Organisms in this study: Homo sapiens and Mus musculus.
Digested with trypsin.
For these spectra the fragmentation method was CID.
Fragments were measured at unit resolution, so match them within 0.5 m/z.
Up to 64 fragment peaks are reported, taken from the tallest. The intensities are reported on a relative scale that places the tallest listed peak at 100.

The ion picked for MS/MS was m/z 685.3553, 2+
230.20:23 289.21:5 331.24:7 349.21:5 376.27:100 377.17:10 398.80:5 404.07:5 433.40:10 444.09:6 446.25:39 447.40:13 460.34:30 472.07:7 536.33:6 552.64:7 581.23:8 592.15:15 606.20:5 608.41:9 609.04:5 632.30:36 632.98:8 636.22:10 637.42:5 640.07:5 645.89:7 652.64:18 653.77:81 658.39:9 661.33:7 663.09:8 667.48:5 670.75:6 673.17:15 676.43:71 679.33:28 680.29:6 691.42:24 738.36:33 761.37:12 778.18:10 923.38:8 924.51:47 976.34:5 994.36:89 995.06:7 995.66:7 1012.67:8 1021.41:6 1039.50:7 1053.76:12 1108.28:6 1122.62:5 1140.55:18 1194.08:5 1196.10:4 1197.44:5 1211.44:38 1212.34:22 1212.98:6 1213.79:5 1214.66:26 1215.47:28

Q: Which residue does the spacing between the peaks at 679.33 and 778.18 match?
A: The residue matching the gap of 98.85 is valine (V), residue mass 99.07.

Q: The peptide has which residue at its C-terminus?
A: It is lysine (K).

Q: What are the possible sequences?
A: (+229.16)-SSC(+57.02)DVTDK(+229.16), very strong

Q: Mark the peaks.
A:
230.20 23 unknown
289.21 5 a1
331.24 7 unknown
349.21 5 unknown
376.27 100 y1 or a2
377.17 10 unknown
398.80 5 unknown
404.07 5 unknown
433.40 10 unknown
444.09 6 unknown
446.25 39 unknown
447.40 13 unknown
460.34 30 unknown
472.07 7 unknown
536.33 6 a3
552.64 7 unknown
581.23 8 unknown
592.15 15 y3
606.20 5 unknown
608.41 9 unknown
609.04 5 unknown
632.30 36 unknown
632.98 8 unknown
636.22 10 unknown
637.42 5 unknown
640.07 5 unknown
645.89 7 unknown
652.64 18 unknown
653.77 81 unknown
658.39 9 unknown
661.33 7 b4-18
663.09 8 unknown
667.48 5 unknown
670.75 6 unknown
673.17 15 unknown
676.43 71 precursor-18(2+)
679.33 28 b4
680.29 6 b4 isotope
691.42 24 y4
738.36 33 unknown
761.37 12 unknown
778.18 10 b5
923.38 8 unknown
924.51 47 unknown
976.34 5 b7-18
994.36 89 b7
995.06 7 unknown
995.66 7 unknown
1012.67 8 unknown
1021.41 6 unknown
1039.50 7 unknown
1053.76 12 y7
1108.28 6 unknown
1122.62 5 unknown
1140.55 18 unknown
1194.08 5 unknown
1196.10 4 unknown
1197.44 5 unknown
1211.44 38 unknown
1212.34 22 unknown
1212.98 6 unknown
1213.79 5 unknown
1214.66 26 unknown
1215.47 28 unknown

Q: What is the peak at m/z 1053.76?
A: For m/z 1053.76, the assignment is y7: the last 7 residues (SCDVTDK), charge 1+.

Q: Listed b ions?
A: b4, b5 and b7.

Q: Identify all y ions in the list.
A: y3, y4 and y7.